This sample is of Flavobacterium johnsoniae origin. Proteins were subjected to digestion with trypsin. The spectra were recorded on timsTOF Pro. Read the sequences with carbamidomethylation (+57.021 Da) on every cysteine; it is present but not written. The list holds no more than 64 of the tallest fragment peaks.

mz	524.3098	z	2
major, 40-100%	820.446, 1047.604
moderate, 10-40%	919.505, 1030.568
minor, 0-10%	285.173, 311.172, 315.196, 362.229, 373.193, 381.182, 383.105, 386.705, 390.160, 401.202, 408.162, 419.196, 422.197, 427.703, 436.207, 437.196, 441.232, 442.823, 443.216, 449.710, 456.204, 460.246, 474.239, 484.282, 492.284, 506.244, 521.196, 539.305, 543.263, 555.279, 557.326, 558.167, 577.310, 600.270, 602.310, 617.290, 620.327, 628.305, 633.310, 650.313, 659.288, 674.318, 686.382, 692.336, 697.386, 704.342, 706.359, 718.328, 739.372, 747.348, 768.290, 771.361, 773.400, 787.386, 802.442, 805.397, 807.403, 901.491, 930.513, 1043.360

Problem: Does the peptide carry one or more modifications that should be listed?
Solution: The answer is no.

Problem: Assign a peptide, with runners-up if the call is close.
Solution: KVSIEESKK (99%)

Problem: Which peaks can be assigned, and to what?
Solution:
  620.33 y(5)
  820.45 y(7)
  919.51 y(8)
  557.33 b(5)
  686.38 b(6)
  773.40 b(7)
  901.49 b(8)
  602.31 y(5)-H2O
  802.44 y(7)-H2O
  1047.60 p

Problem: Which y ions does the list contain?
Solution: y5, y7 and y8.

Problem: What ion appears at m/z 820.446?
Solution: Identity of m/z 820.446: y(7) - the last 7 residues (SIEESKK), charge 1+.

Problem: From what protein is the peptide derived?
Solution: Histone H1 (BKM63_14515, A0A1J7BSQ6), residues 50 to 58; the same sequence is also encoded elsewhere (other genes: 2).

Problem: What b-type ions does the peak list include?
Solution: b5, b6, b7 and b8.